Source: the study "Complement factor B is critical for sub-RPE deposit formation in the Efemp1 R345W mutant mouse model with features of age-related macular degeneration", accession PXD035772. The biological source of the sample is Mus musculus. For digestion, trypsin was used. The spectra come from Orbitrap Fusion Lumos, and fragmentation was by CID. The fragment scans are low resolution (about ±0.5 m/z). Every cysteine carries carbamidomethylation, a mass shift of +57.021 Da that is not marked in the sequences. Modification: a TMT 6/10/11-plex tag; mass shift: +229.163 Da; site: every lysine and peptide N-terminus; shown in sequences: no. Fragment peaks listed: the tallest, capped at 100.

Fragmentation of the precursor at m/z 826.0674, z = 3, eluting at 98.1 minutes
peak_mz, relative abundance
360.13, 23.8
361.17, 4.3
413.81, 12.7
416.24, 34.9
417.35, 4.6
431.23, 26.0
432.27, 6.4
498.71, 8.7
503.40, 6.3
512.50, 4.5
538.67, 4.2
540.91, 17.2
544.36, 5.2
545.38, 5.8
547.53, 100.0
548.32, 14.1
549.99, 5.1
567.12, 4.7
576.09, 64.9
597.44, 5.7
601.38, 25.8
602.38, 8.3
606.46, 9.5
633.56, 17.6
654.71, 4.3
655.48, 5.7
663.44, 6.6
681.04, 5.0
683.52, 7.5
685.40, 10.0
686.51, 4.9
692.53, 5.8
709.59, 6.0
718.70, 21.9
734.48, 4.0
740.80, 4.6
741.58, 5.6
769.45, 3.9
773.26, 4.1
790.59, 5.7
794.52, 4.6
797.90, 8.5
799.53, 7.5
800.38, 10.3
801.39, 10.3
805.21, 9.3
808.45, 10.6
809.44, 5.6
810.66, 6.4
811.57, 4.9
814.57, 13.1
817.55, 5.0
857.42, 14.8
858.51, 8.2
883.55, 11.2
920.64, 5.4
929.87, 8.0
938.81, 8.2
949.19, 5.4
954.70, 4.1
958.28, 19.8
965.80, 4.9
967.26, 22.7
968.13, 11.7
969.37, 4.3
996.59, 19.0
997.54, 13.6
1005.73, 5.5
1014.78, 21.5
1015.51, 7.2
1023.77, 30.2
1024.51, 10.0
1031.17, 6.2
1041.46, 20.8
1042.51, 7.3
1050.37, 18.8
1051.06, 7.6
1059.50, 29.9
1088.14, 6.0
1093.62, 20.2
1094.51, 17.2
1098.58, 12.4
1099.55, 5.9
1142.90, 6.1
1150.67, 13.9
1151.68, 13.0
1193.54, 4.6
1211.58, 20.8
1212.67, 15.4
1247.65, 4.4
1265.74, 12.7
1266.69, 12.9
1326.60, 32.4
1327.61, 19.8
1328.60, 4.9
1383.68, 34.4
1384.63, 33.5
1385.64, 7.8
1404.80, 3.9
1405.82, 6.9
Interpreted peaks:
y3 +GQR	360.13
y4 +A	431.23
y5 +L	544.36
y6 +G	601.38
y8(2+) +PQ	413.81
y9 +G	883.55
y10 +P[+15.9949]	996.59
y11 +P	1093.62
y11(2+)	547.53
y12 +G	1150.67
y12(2+)	576.09
y13 +D	1265.74
y13(2+)	633.56
y15(2+) +GL	718.70
y17(2+) +PS	810.66
y22(2+)	1031.17
b2 +GE	416.24
b5 +PGD	685.40
b6 +D	800.38
b7 +G	857.42
b9 +PS	1041.46
b10 +G	1098.58
b11 +L	1211.58
b11(2+)	606.46
b12 +D	1326.60
b13 +G	1383.68
b14(2+) +P	740.80
b19(2+)	967.26
b20(2+) +L	1023.77
b21(2+) +A	1059.50
y8-H2O	808.45
y13-H2O	1247.65
b11-H2O	1193.54
y3 isotope	361.17
b2 isotope	417.35
y4 isotope	432.27
y6 isotope	602.38
b5 isotope	686.51
b7 isotope	858.51
y10 isotope	997.54
b9 isotope	1042.51
y11 isotope	1094.51
b10 isotope	1099.55
b11 isotope	1212.67
b12 isotope	1327.61
b13 isotope	1384.63
Hits:
- GEPGDDGPSGLDGPP[+15.9949]GPQGLAGQR | good
Elemental formula: C100[13C]4H163N30[15N]O39
Theoretical neutral mass: 2475.1829 Da
Share of listed intensity explained: 67%
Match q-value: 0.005
Taxon: Mus musculus
Neutral mass: 2475.180 Da
Order taken from the database: G1-E2, P3-D5, P8-S9, P17-Q18, G22-R24